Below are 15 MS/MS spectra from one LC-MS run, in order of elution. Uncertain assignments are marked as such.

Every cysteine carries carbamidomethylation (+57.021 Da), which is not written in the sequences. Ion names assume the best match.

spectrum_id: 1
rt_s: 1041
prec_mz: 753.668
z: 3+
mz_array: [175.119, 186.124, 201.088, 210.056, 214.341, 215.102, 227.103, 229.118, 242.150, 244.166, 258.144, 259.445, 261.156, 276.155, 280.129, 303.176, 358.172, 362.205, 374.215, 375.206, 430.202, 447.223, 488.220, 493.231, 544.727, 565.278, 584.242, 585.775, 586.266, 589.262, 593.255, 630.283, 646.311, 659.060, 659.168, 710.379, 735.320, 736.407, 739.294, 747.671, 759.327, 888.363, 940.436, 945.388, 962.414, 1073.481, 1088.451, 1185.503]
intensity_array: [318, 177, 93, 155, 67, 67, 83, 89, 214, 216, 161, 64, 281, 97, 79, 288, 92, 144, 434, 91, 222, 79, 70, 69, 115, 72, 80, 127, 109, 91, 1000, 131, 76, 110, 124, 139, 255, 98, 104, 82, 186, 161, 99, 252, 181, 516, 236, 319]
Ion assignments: 276.16 (y2); 447.22 (y4); 1088.45 (y10); 544.73 (y10 2+); 1185.50 (y11); 593.26 (y11 2+); 430.20 (b4); 630.28 (b6); 759.33 (b7); 888.36 (b8); 945.39 (b9); 1073.48 (b10); 585.78 (b11 2+); 258.14 (y2-H2O); 584.24 (y11-H2O 2+); 186.12 (int. GK); 201.09 (int. AE); 227.10 (int. PE)
Hits: {"RTGDAEEEGKPPEQGDDNGEK isolated at M+1": "90%"}

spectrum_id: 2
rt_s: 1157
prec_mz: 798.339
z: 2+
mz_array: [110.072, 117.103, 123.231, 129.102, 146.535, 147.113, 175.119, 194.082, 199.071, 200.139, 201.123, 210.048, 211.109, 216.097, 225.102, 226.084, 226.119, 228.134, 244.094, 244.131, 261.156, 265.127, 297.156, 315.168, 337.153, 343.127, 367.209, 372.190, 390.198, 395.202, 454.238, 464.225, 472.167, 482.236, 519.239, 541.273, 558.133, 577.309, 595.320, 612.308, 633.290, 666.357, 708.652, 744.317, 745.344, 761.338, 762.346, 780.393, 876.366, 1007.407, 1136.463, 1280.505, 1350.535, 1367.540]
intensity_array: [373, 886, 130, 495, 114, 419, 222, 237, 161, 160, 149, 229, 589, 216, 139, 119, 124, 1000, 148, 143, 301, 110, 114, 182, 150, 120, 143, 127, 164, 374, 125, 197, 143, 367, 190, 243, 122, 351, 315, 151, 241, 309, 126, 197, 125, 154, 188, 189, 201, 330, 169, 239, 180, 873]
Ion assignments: 147.11 (y1); 261.16 (y2); 390.20 (y3); 519.24 (y4); 633.29 (y5); 761.34 (y6); 876.37 (y7); 1007.41 (y8); 1136.46 (y9); 1280.51 (y11); 1367.54 (y12); 228.13 (b2); 315.17 (b3); 372.19 (b4); 129.10 (y1-H2O); 244.13 (y2-NH3); 744.32 (y6-NH3); 211.11 (b2-NH3); 297.16 (b3-H2O); 200.14 (a2); 216.10 (int. QS); 244.09 (int. DQ); 762.35 (y6 M+1)
Hits: {"VQSGSEMDQNEENK isolated at M+1": "99%"}

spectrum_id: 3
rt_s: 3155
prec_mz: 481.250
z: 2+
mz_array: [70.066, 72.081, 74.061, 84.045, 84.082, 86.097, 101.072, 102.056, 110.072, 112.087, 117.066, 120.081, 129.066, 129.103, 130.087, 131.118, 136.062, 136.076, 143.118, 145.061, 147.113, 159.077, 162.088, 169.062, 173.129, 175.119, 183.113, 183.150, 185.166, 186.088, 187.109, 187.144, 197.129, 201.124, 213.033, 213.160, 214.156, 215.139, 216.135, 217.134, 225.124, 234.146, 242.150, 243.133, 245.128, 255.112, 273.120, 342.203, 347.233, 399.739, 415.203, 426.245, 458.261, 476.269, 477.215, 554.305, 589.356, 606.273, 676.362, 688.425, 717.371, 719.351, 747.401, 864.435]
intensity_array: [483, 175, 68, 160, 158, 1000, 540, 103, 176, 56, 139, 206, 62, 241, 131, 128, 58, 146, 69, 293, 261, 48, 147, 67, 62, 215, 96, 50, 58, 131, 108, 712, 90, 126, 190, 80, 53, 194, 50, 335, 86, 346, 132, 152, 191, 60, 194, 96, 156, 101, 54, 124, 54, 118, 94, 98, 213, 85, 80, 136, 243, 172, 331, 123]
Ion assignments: 175.12 (y1); 426.25 (y4); 554.31 (y5); 717.37 (y6); 864.44 (y7); 245.13 (b2); 217.13 (a2); 70.07 (Imm-P); 84.05 (Imm-Q-NH3); 101.07 (Imm-Q); 112.09 (Imm-R-NH3); 120.08 (Imm-F); 136.08 (Imm-Y)
Hits: {"PFYQGPPR": "85%"}

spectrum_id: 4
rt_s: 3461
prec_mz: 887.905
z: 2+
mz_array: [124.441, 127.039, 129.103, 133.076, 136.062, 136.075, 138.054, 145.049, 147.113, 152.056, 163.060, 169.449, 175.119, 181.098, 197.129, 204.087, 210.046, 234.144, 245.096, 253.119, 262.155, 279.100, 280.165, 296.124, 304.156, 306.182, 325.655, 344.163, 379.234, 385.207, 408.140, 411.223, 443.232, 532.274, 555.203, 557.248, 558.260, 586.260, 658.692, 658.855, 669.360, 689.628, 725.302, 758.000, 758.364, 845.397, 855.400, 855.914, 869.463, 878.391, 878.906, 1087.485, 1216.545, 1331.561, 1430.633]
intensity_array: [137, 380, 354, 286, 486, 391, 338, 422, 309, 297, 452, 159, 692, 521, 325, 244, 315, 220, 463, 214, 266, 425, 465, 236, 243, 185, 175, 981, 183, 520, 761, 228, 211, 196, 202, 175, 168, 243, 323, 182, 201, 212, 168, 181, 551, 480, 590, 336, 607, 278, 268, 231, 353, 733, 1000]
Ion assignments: 175.12 (y1); 304.16 (y2); 532.27 (y4); 758.36 (y6); 845.40 (y7); 1087.49 (y9); 1216.55 (y10); 1331.56 (y11); 1430.63 (y12); 245.10 (b2); 344.16 (b3); 443.23 (b4); 558.26 (b5); 181.10 (b2-CH4SO); 280.17 (b3-CH4SO); 379.23 (b4-CH4SO); 855.40 (precursor-CH4SO 2+); 878.39 (precursor-H2O 2+); 878.91 (precursor-NH3 2+); 411.22 (int. PVVD)
Hits: {"M(+15.99)PVVDENQSPEEVER isolated at M+1": "90%", "MP(+15.99)VVDENQSPEEVER isolated at M+1": "5%"}
The peaks do not settle the modification site.

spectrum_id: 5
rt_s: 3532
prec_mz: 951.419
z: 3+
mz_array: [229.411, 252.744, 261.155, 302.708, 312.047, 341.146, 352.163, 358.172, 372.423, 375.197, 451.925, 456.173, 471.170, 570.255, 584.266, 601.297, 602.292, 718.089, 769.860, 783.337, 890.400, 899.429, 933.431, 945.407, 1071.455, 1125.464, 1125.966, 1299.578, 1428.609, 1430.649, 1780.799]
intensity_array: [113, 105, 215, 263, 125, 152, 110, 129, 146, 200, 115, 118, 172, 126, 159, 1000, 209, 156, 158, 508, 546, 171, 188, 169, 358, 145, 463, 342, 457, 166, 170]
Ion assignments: 261.16 (y2); 375.20 (y3); 601.30 (y5); 1071.46 (y9); 899.43 (b8); 1299.58 (b12); 1428.61 (b13); 783.34 (b14 2+); 890.40 (b16 2+); 1125.46 (b20 2+); 358.17 (y3-NH3); 584.27 (y5-NH3); 341.15 (int. PEN); 352.16 (int. HVD); 456.17 (int. DPEN); 471.17 (int. DPEE); 1125.97 (b20 2+ M+1)
Hits: {"ALNEAREDGEVDEHVDPEEDPENNK isolated at M+2": "90%"}

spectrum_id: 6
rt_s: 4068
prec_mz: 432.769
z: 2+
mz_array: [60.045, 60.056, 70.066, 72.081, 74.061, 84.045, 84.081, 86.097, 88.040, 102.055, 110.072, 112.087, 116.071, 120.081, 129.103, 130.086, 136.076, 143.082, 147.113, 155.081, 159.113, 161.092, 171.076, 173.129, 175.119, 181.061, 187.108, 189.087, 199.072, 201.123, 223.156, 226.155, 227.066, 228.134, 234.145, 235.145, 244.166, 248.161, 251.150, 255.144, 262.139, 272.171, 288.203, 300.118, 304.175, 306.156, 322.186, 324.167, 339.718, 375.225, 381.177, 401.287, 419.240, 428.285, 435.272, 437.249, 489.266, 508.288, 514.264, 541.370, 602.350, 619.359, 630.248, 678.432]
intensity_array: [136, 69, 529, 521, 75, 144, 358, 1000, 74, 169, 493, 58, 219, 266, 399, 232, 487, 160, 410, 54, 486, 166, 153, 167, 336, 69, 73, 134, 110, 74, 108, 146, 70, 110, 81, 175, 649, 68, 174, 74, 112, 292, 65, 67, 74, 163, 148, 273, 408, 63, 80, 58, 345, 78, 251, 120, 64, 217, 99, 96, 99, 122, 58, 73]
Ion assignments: 147.11 (y1); 244.17 (y2); 428.29 (y4); 541.37 (y5); 678.43 (y6); 339.72 (y6 2+); 187.11 (b2); 324.17 (b3); 437.25 (b4); 508.29 (b5); 129.10 (y1-H2O); 130.09 (y1-NH3); 226.16 (y2-H2O); 306.16 (b3-H2O); 419.24 (b4-H2O); 60.05 (a1); 159.11 (a2); 223.16 (int. HI-CO); 251.15 (int. HI); 322.19 (int. HIA); 435.27 (int. HIAL); 70.07 (Imm-P); 72.08 (Imm-V); 84.08 (Imm-K-NH3); 86.10 (Imm-L/I); 110.07 (Imm-H)
Hits: {"SVHIALPK": "99%"}

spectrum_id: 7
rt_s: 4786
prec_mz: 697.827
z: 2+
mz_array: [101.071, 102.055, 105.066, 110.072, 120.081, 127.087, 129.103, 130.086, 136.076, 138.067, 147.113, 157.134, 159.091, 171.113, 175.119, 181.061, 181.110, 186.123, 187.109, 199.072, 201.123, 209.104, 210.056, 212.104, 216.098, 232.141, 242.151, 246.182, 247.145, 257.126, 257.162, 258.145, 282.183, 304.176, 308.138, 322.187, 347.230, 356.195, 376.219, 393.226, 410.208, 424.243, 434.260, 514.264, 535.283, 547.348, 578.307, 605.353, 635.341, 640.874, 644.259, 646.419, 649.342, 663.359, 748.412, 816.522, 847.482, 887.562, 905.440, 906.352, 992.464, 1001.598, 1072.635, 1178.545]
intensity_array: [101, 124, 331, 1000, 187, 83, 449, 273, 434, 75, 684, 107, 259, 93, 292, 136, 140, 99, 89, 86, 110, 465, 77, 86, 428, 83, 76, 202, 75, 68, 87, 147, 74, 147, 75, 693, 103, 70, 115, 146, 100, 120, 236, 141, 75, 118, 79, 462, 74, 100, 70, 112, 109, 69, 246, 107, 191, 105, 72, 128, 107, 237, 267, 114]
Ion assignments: 147.11 (y1); 514.26 (y4); 905.44 (y7); 992.46 (y8); 1178.55 (y9); 216.10 (b2); 129.10 (y1-H2O); 130.09 (y1-NH3); 258.15 (y2-H2O); 199.07 (b2-NH3); 101.07 (Imm-Q); 102.06 (Imm-E); 110.07 (Imm-H); 136.08 (Imm-Y); 159.09 (Imm-W)
Hits: {"SQWSDYLHTEK isolated at M+1": "99%"}

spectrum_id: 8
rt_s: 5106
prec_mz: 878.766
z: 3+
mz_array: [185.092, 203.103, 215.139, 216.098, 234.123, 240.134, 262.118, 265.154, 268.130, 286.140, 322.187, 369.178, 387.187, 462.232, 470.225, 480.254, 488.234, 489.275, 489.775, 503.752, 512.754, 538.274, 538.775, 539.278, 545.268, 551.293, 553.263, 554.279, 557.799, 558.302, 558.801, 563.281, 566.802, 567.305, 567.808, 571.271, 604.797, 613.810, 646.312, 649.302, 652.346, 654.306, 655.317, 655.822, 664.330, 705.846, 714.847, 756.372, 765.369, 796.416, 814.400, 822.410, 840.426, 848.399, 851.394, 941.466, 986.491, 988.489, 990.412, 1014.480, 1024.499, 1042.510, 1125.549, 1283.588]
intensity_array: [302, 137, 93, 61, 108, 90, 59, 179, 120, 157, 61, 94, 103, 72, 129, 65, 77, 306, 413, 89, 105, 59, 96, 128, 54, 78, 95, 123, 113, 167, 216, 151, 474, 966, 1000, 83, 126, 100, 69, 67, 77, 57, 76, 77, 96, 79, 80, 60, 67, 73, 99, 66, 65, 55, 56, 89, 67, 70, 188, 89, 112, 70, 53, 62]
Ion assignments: 265.15 (y2); 215.14 (b2); 480.25 (b5); 551.29 (b6); 652.35 (b7); 840.43 (b9); 941.47 (b10); 1042.51 (b11); 462.23 (y4-H2O); 563.28 (y5-H2O); 664.33 (y6-H2O); 765.37 (y7-H2O); 822.41 (b9-H2O); 1024.50 (b11-H2O); 512.75 (b11-H2O 2+); 1125.55 (b12-H2O); 613.81 (b13-H2O 2+); 714.85 (b15-H2O 2+)
Hits: {"ITGAHATSTTTTTTTTTTTTTTTNFV isolated at M+1": "90%"}

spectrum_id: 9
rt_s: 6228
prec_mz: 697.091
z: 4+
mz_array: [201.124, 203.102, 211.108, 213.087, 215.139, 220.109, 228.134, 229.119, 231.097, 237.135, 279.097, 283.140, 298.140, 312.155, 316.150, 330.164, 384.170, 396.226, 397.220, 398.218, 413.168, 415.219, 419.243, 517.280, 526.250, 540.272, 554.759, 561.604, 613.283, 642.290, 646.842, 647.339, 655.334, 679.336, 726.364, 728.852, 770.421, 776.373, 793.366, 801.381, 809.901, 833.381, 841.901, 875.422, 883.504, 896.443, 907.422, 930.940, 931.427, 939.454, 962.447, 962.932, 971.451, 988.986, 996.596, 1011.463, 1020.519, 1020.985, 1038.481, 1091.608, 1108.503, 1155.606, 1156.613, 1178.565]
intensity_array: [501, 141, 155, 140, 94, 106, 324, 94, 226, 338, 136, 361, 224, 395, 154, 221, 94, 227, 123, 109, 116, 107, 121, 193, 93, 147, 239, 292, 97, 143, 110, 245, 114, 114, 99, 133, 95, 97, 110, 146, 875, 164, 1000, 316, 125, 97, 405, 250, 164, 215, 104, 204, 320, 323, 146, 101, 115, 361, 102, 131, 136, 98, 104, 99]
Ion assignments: 655.33 (y10 2+); 728.85 (y11 2+); 841.90 (y13 2+); 561.60 (y13 3+); 907.42 (y14 2+); 971.45 (y15 2+); 1020.99 (y16 2+); 1178.57 (y19 2+); 201.12 (b2); 330.16 (b3); 809.90 (y13-CH4SO 2+); 833.38 (y13-NH3 2+); 875.42 (y14-CH4SO 2+); 939.45 (y15-CH4SO 2+); 962.45 (y15-H2O 2+); 962.93 (y15-NH3 2+); 988.99 (y16-CH4SO 2+); 312.16 (b3-H2O); 526.25 (b5-H2O); 613.28 (b6-H2O); 726.36 (b7-H2O); 298.14 (int. DSI-H2O); 316.15 (int. DSI); 415.22 (int. VDSI)
Hits: {"VTEVDSIVQMPEM(+15.99)NHQEVEELRR isolated at M+1": "90%"}

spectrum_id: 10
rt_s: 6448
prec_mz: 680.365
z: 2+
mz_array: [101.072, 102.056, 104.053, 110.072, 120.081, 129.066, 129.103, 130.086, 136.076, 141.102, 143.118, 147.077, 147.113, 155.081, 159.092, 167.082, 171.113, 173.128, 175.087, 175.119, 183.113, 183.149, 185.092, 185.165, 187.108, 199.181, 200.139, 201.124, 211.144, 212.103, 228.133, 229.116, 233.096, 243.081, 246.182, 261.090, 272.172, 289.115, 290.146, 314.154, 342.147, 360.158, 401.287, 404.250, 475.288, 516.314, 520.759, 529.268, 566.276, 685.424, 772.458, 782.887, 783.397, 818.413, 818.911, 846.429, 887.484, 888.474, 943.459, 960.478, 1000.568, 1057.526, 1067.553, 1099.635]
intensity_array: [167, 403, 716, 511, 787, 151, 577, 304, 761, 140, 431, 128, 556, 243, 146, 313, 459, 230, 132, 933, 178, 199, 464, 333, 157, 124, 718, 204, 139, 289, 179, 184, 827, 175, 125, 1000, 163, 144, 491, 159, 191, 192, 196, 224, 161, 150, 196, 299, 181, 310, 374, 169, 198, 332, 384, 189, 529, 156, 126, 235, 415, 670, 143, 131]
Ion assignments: 147.11 (y1); 246.18 (y2); 404.25 (y4); 475.29 (y5); 685.42 (y7); 772.46 (y8); 887.48 (y9); 1000.57 (y10); 1099.64 (y11); 261.09 (b2); 360.16 (b3); 129.10 (y1-H2O); 130.09 (y1-NH3); 243.08 (b2-H2O); 342.15 (b3-H2O); 102.06 (a1); 233.10 (a2); 104.05 (Imm-M)
Hits: {"EMVIDSPIAGTVK": "99%"}

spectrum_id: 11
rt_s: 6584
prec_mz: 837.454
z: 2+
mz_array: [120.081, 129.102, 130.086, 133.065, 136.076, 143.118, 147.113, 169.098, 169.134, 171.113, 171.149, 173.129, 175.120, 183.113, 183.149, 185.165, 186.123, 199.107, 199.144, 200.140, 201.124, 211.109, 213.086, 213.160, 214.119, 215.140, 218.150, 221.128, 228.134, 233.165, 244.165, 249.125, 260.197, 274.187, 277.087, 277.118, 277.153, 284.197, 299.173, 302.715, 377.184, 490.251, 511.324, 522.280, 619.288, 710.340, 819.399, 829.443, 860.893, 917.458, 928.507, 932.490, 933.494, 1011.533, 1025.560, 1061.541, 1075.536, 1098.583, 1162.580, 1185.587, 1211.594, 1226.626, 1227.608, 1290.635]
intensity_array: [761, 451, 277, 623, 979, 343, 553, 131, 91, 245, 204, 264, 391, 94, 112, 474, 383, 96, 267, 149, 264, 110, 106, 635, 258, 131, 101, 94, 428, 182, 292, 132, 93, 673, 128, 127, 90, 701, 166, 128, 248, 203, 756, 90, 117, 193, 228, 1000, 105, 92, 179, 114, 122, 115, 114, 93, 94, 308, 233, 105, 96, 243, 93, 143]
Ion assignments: 175.12 (y1); 274.19 (y2); 829.44 (y7); 928.51 (y8); 1075.54 (y9); 1162.58 (y10); 1290.64 (y11); 213.16 (b2); 284.20 (b3); 511.32 (b5); 1098.58 (y10-CH4SO); 185.17 (a2); 299.17 (int. AVQ)
Hits: {"LVAVQSM(+15.99)VPLETDVR isolated at M+1": "99%"}

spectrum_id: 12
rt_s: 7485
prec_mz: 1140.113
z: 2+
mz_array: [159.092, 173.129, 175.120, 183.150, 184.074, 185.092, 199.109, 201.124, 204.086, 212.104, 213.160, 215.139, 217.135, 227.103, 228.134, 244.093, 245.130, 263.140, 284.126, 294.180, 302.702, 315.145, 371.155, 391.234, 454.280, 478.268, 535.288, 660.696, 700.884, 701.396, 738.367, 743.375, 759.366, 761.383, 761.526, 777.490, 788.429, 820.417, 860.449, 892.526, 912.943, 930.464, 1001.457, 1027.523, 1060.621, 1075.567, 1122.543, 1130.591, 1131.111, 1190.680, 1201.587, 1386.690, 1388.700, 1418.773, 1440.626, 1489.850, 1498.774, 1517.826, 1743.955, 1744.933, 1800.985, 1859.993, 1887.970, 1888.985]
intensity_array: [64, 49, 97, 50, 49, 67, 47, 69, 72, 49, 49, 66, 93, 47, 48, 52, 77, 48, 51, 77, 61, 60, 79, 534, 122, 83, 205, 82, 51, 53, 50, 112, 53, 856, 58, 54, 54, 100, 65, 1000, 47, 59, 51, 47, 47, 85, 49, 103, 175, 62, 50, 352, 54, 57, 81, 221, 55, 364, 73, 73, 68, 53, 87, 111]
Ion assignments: 294.18 (y2); 391.23 (y3); 478.27 (y4); 535.29 (y5); 761.38 (y7); 860.45 (y8); 1386.69 (y13); 185.09 (b2); 454.28 (b4); 777.49 (b7); 892.53 (b8); 1060.62 (b10); 1418.77 (b13); 1517.83 (b14); 1743.96 (b16); 1800.99 (b17); 1887.97 (b18); 743.38 (y7-H2O); 1201.59 (y11-NH3); 700.88 (b13-H2O 2+); 1859.99 (a18); 1130.59 (precursor-H2O 2+); 1131.11 (precursor-NH3 2+); 173.13 (int. TV-CO); 199.11 (int. PE-CO); 201.12 (int. TV); 217.14 (int. PF-CO); 227.10 (int. PE); 245.13 (int. PF); 284.13 (int. DPA); 371.16 (int. PEGS); 1888.99 (b18 M+1)
Hits: {"SPIRPIIDPAEQTVPEGSPFK isolated at M+1": "99%"}

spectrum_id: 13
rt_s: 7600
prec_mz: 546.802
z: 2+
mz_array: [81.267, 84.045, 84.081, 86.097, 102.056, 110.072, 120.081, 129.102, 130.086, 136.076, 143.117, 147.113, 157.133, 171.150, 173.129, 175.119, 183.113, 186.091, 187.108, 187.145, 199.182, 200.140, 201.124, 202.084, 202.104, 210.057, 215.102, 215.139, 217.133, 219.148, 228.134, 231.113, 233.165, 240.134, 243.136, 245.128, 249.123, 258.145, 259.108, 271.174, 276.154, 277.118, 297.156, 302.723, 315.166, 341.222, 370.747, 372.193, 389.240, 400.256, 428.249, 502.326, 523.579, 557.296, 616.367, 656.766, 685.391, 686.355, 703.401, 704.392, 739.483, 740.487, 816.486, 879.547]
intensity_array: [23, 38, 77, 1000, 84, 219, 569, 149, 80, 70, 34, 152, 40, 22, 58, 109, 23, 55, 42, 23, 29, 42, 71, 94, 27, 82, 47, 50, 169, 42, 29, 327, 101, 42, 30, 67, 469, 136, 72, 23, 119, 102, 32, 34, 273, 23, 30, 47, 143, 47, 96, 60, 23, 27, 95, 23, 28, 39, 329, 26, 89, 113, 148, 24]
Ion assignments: 147.11 (y1); 276.15 (y2); 389.24 (y3); 502.33 (y4); 616.37 (y5); 703.40 (y6); 816.49 (y7); 277.12 (b2); 129.10 (y1-H2O); 130.09 (y1-NH3); 258.15 (y2-H2O); 685.39 (y6-H2O); 259.11 (b2-H2O); 372.19 (b3-H2O); 686.36 (b6-H2O); 102.06 (a1); 249.12 (a2); 173.13 (int. LS-CO); 183.11 (int. LS-H2O); 200.14 (int. NL-CO); 201.12 (int. LS); 202.08 (int. SN); 215.14 (int. LE-CO); 228.13 (int. NL); 243.14 (int. LE); 297.16 (int. LSN-H2O); 315.17 (int. LSN); 428.25 (int. LSNL); 84.05 (Imm-E-H2O); 84.08 (Imm-K-NH3); 86.10 (Imm-L/I); 120.08 (Imm-F)
Hits: {"EFLSNLLEK": "99%"}

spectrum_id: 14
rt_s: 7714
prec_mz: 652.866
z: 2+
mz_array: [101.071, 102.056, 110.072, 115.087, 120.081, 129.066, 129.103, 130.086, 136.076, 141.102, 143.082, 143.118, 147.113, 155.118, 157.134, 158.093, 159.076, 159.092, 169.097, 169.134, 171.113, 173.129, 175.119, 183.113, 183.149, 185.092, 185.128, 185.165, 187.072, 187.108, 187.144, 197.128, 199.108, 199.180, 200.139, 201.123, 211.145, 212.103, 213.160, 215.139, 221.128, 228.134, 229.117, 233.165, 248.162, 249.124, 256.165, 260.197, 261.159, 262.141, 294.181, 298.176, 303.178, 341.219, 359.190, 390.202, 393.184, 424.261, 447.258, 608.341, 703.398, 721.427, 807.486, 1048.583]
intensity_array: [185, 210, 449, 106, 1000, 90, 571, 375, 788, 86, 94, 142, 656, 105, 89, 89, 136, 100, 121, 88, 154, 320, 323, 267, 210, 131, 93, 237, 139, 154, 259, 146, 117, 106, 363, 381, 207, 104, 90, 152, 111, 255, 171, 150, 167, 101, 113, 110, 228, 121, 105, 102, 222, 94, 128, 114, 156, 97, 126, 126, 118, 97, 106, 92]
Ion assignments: 147.11 (y1); 248.16 (y2); 608.34 (y5); 721.43 (y6); 229.12 (b2); 129.10 (y1-H2O); 130.09 (y1-NH3); 201.12 (a2); 341.22 (int. LIN); 101.07 (Imm-Q); 120.08 (Imm-F)
Hits: {"IN(+0.98)NQLINFVTK": "75%", "INN(+0.98)QLINFVTK": "20%"}
The peaks do not settle the modification site.

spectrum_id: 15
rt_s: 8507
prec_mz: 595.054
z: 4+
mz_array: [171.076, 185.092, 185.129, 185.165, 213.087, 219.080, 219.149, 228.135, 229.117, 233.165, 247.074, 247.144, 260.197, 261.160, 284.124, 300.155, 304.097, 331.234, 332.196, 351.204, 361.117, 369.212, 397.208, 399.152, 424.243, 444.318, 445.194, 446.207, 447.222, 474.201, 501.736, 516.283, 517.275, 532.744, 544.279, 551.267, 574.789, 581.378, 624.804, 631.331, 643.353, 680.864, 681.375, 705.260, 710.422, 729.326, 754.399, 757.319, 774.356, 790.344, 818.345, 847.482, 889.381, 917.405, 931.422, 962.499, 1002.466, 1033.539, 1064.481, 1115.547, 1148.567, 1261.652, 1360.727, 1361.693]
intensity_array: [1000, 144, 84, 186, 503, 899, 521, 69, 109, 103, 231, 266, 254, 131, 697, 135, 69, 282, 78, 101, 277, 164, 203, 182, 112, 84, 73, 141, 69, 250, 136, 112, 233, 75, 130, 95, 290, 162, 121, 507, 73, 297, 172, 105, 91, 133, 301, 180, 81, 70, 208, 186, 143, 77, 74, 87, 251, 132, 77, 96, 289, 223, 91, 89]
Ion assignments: 260.20 (y2); 847.48 (y7); 424.24 (y7 2+); 962.50 (y8); 1033.54 (y9); 517.28 (y9 2+); 1148.57 (y10); 574.79 (y10 2+); 1115.55 (y19-NH3 2+)
Hits: {"KKFAHAPTWCDADMSLQQIK isolated at M+2": "30%"}

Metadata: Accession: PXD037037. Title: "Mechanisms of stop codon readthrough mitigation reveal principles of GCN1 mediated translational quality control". Organisms in this study: Caenorhabditis elegans and Homo sapiens. Worm lysates were used for GFP-Trap or UV-crosslinked biotinylated-probe mRNA pull-down. Bound proteins were digested on-bead with the iST kit (trypsin) and measured label-free on a Q Exactive HF. Digest: trypsin. How were the spectra acquired? On Q Exactive HF, using HCD.